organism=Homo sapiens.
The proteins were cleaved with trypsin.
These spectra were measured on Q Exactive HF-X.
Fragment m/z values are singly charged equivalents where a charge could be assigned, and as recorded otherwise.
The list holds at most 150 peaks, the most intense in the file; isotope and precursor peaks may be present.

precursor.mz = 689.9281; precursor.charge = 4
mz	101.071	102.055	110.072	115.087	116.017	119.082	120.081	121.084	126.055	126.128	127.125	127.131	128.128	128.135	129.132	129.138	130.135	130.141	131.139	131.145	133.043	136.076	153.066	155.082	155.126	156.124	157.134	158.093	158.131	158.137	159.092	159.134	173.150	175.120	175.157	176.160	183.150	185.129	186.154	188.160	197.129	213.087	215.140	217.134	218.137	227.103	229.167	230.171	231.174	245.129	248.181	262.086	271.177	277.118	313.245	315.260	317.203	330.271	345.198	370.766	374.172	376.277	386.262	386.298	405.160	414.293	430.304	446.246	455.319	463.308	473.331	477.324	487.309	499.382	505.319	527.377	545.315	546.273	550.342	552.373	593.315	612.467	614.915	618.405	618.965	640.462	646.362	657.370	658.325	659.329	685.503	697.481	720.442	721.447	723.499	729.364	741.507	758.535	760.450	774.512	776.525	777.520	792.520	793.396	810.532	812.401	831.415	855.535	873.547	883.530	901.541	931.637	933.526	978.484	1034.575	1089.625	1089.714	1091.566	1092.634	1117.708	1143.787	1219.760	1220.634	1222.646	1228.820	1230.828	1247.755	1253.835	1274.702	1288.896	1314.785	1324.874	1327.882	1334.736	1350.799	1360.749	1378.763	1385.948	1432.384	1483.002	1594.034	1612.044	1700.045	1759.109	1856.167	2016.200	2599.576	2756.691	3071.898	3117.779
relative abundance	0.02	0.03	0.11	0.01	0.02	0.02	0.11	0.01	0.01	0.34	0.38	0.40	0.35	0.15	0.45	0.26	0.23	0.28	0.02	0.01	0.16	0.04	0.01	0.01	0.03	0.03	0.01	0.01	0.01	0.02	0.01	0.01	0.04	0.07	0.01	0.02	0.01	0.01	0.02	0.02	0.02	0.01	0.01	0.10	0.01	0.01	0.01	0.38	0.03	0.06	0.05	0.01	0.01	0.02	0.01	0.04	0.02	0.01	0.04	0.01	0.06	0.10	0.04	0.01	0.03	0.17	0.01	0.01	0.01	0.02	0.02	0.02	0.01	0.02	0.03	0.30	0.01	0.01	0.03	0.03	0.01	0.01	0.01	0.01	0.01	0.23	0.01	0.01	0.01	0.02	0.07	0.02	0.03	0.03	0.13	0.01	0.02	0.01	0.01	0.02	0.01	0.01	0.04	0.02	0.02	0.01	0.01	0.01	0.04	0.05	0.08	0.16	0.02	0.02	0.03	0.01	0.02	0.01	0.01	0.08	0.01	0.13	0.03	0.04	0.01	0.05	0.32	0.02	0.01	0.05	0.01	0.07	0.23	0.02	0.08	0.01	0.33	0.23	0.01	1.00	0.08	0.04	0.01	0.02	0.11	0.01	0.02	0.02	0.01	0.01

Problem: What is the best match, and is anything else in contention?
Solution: [TMT6plex]-IAILTC[Carbamidomethyl]PFEPPK[TMT6plex]PK[TMT6plex]TK[TMT6plex]
ID confidence: 0.99
Close rivals: none

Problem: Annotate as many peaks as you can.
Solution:
- 376.277: y1
- 477.324: y2
- 931.637: y4
- 1288.896: y5
- 430.304: y5(3+)
- 1385.948: y6
- 1483.002: y7
- 1612.044: y8
- 1759.109: y9
- 1856.167: y10
- 2016.200: y11
- 414.293: b2
- 527.377: b3
- 640.462: b4
- 741.507: b5
- 901.541: b6
- 1274.702: b9
- 1594.034: y8-H2O
- 723.499: b5-H2O
- 883.530: b6-H2O
- 315.260: a1
- 386.298: a2
- 499.382: a3
- 612.467: a4
- 873.547: a6
- 2756.691: precursor
- 157.134: int(AI-CO)
- 185.129: int(AI)
- 197.129: int(LT-H2O)
- 215.140: int(LT)
- 217.134: int(PF-CO)
- 227.103: int(EP)
- 245.129: int(PF)
- 262.086: int(TC[Carbamidomethyl])
- 277.118: int(FE)
- 374.172: int(PFE)
- 405.160: int(C[Carbamidomethyl]PF)
- 455.319: int(PK[TMT6plex])
- 552.373: int(PPK[TMT6plex])
- 102.055: imm(E)
- 120.081: imm(F)
- 133.043: imm(C(cam))
- 230.171: whole tag
- 126.128: tag reporter
- 127.125: tag reporter
- 127.131: tag reporter
- 128.128: tag reporter
- 128.135: tag reporter
- 129.132: tag reporter
- 129.138: tag reporter
- 130.135: tag reporter
- 130.141: tag reporter
- 131.139: tag reporter
- 131.145: tag reporter
- 121.084: imm(F) isotope
- 218.137: int(PF-CO) isotope
- 231.174: whole tag isotope